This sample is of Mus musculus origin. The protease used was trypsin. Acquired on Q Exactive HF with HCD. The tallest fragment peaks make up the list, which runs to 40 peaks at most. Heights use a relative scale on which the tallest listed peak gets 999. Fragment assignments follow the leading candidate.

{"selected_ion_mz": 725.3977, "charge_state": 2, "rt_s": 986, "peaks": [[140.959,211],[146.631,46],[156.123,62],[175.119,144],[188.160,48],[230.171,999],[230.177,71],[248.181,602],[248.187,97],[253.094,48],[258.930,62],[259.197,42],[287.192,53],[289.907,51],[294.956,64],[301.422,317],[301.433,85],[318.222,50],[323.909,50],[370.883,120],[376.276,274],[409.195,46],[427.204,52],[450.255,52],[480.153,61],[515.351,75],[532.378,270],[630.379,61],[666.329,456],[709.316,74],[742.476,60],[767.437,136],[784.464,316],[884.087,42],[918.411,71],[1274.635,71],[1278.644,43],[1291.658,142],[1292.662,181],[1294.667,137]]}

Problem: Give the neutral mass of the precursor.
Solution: 1448.781 Da, where the mass equals 2 times (m/z − 1.00728).

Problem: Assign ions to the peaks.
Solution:
y1 +K[+229.1629] 376.276
y2 +R 532.378
y4 +HD 784.464
b1 +[+229.1629]-G 287.192
b2 +Y 450.255
b4 +TD 666.329
b6 +HD 918.411
y2-NH3 515.351
y3-NH3 630.379
y4-NH3 767.437
a1 259.197
int. HDR 409.195
whole tag 230.171

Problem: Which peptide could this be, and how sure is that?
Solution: [+229.1629]-GYTDHDRK[+229.1629]
Conf.: fairly confident, 95%

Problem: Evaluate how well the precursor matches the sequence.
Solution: The calculated value is m/z 725.3962, and the resulting error is +2.1 ppm.

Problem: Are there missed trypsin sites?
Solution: Missed cleavage count: 1; located after R7.

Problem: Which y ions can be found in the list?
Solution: y1, y2 and y4.

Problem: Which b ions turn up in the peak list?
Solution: b1, b2, b4 and b6.